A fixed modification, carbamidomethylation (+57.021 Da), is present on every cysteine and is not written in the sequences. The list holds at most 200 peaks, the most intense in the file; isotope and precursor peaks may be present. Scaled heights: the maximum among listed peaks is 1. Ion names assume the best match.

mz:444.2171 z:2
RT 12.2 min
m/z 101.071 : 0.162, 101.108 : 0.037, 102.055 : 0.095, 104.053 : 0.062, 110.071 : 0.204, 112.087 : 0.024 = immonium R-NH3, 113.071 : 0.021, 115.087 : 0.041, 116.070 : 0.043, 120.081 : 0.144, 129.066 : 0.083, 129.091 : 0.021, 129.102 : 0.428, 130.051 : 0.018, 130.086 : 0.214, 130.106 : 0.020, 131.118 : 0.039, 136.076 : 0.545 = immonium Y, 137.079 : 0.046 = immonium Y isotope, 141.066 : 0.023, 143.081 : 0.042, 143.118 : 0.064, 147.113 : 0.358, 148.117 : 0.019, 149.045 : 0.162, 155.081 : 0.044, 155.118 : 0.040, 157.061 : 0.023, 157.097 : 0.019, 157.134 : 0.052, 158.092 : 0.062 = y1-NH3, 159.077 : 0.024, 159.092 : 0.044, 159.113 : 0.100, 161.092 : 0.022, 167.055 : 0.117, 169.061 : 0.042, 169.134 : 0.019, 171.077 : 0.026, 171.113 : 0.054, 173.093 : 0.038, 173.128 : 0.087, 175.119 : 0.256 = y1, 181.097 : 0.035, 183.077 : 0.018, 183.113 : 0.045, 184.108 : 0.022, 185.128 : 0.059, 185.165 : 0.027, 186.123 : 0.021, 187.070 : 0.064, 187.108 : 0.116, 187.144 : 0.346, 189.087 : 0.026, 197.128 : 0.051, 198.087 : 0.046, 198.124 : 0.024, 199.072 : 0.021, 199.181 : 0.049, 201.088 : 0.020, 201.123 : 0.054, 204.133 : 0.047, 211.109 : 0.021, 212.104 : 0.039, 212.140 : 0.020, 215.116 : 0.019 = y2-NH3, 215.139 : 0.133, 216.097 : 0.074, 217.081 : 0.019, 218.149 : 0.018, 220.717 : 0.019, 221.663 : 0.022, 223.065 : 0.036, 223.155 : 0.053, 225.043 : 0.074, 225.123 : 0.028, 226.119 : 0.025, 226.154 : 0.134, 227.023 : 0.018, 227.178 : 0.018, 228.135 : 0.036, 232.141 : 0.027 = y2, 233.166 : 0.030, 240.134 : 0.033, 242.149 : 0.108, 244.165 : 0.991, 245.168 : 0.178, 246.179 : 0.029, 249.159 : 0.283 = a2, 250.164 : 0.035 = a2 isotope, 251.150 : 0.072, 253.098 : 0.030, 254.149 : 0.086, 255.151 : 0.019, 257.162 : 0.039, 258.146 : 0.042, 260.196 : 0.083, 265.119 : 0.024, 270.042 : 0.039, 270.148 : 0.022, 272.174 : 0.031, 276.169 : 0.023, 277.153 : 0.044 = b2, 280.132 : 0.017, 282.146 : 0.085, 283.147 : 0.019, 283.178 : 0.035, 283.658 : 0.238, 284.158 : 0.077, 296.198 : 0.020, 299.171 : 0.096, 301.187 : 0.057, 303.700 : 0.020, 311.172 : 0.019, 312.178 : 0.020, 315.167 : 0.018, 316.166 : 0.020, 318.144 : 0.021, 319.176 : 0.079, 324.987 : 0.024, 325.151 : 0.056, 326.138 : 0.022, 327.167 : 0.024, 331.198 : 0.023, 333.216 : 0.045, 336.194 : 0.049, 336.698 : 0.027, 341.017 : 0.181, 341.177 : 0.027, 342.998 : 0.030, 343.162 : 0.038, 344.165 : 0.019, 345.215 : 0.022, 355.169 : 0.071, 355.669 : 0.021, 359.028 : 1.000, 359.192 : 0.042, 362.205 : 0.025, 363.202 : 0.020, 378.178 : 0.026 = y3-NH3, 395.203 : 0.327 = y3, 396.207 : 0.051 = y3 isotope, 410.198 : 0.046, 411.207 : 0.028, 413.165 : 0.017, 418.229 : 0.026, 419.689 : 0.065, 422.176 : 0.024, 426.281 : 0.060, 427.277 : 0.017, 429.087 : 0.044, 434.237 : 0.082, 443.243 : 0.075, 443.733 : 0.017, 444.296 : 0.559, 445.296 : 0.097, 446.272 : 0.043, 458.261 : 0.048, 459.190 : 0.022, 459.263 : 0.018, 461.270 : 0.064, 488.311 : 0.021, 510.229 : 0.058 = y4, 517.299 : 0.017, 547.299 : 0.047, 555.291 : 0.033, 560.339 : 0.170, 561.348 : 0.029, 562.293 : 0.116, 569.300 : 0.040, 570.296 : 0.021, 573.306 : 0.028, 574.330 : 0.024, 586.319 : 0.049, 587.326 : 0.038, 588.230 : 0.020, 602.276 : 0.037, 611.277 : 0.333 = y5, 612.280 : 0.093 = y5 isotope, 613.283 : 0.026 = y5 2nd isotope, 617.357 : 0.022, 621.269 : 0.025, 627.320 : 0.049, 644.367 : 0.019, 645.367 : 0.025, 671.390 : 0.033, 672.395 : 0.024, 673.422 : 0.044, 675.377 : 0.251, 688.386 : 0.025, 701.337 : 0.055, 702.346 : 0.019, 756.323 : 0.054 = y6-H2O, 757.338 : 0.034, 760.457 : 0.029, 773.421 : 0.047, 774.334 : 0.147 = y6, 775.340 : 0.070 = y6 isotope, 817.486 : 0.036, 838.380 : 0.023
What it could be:
#1 IYTDYGR: 95%
Elemental formula: C40H58N10O13; Calculated monoisotopic mass: 886.4185 Da; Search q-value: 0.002

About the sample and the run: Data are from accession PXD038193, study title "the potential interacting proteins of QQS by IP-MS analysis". The sample was sourced from Arabidopsis thaliana. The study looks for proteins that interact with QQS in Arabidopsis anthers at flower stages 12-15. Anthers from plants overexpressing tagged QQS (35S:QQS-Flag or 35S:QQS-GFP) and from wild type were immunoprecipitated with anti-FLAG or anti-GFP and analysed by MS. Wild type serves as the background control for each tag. The sample: material: anthers; time: flower stage 12-15; genotype: wild type; extract: anti-FLAG immunoprecipitation. Protease for the digest: trypsin. Instrument used: LTQ. Fragmentation used: HCD.